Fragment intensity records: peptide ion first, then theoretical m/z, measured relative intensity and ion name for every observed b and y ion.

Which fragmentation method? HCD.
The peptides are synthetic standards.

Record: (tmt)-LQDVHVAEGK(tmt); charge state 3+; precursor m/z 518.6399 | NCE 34
343.254|0.05 = b1
376.276|0.07 = y1
411.737|1.00 = b5++
433.297|0.42 = y2
435.256|0.09 = y6++
461.271|0.16 = b6++
471.313|0.04 = b2
484.790|0.09 = y7++
496.790|0.08 = b7++
561.311|0.03 = b8++
562.340|0.36 = y3
586.340|0.76 = b3
633.377|0.86 = y4
685.408|0.64 = b4
732.445|0.27 = y5
822.467|0.06 = b5
869.504|0.01 = y6

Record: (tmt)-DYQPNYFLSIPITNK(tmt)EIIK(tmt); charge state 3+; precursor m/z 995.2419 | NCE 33
345.197|0.16 = b1
376.276|0.39 = y1
489.360|0.09 = y2
508.260|0.16 = b2
544.876|0.03 = y5++
601.897|0.06 = y6++
602.444|0.09 = y3
636.319|0.80 = b3
652.421|0.11 = y7++
731.486|0.08 = y4
757.490|1.00 = y9++
814.032|0.11 = y10++
847.415|0.17 = b5
857.548|0.18 = y11++
914.090|0.07 = y12++
987.624|0.09 = y13++
1010.478|0.20 = b6
1127.120|0.05 = b15++
1157.547|0.09 = b7
1174.703|0.27 = y16++
1191.641|0.05 = b16++
1248.183|0.05 = b17++
1270.631|0.05 = b8
1303.835|0.05 = y7
1357.663|0.08 = b9
1470.747|0.04 = b10
1513.972|0.22 = y9

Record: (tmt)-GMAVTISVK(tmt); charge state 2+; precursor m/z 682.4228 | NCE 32
287.192|0.29 = b1
376.276|0.94 = y1
418.232|0.53 = b2
475.344|0.36 = y2
489.269|0.87 = b3
562.376|1.00 = y3
588.338|0.91 = b4
675.460|0.43 = y4
689.385|0.70 = b5
776.508|0.99 = y5
802.469|0.54 = b6
875.576|0.46 = y6
889.501|0.49 = b7
946.613|0.39 = y7
988.570|0.21 = b8
1077.654|0.16 = y8

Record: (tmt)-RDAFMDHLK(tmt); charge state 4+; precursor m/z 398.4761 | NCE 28
245.184|0.04 = y2++
251.153|0.07 = b2++
313.713|0.08 = y3++
360.206|0.02 = b4++
368.182|0.16 = b7+++
371.226|0.01 = y4++
376.276|0.59 = y1
405.876|0.03 = b8+++
425.726|0.03 = b5++
436.747|0.03 = y5++
483.239|1.00 = b6++
489.360|0.27 = y2
510.281|0.02 = y6++
545.799|0.02 = y7++
551.769|0.25 = b7++
965.471|0.01 = b6

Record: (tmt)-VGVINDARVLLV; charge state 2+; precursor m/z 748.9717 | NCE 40
231.170|0.13 = y2
344.254|0.07 = y3
443.323|0.03 = y4
527.814|0.26 = b8++
556.345|0.01 = y10++
577.348|0.06 = b9++
598.413|0.24 = b4
599.424|0.09 = y5
633.890|0.08 = b10++
670.461|1.00 = y6
690.432|0.05 = b11++
712.456|0.11 = b5
785.488|0.04 = y7
827.482|0.47 = b6
898.520|0.09 = b7
899.531|0.06 = y8
1012.615|0.01 = y9
1168.705|0.02 = y11

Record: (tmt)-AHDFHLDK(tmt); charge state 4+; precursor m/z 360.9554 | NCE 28
219.637|0.24 = b2++
277.150|0.19 = b3++
279.812|0.13 = b5+++
301.207|0.26 = b1
302.697|0.03 = y3++
317.506|0.01 = b6+++
350.684|0.06 = b4++
355.849|0.32 = b7+++
371.226|0.21 = y4++
376.276|0.77 = y1
380.871|0.04 = y7+++
419.214|0.32 = b5++
438.266|0.07 = b2
444.761|0.06 = y5++
475.756|0.01 = b6++
491.303|1.00 = y2
502.274|0.15 = y6++
533.269|0.01 = b7++
553.293|0.40 = b3
604.387|0.21 = y3
700.362|0.37 = b4
741.446|0.01 = y4

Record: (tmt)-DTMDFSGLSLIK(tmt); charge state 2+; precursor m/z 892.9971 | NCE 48
345.197|0.74 = b1
376.276|0.29 = y1
446.245|0.36 = b2
489.360|0.10 = y2
577.285|0.17 = b3
602.444|0.03 = y3
689.476|0.03 = y4
692.312|1.00 = b4
839.381|0.13 = b5
926.413|0.12 = b6
983.434|0.18 = b7
1096.518|0.03 = b8
1183.550|0.02 = b9

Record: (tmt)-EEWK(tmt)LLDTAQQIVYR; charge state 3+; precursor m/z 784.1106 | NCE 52
175.119|1.00 = y1
338.182|0.23 = y2
359.213|0.88 = b1
437.251|0.15 = y3
488.255|0.92 = b2
516.300|0.52 = b4++
550.335|0.10 = y4
572.842|0.26 = b5++
629.384|0.08 = b6++
674.335|0.24 = b3
678.393|0.05 = y5
686.897|0.51 = b7++
737.421|0.10 = b8++
772.940|0.04 = b9++
806.452|0.04 = y6
877.489|0.13 = y7
978.537|0.18 = y8
1031.593|0.03 = b4
1093.564|0.03 = y9
1144.677|0.02 = b5
1206.648|0.03 = y10
1319.732|0.04 = y11

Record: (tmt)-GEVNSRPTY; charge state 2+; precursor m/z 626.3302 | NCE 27
380.182|0.33 = y3
416.234|0.17 = b2
436.743|1.00 = b6++
535.793|0.17 = b8++
629.346|0.17 = b4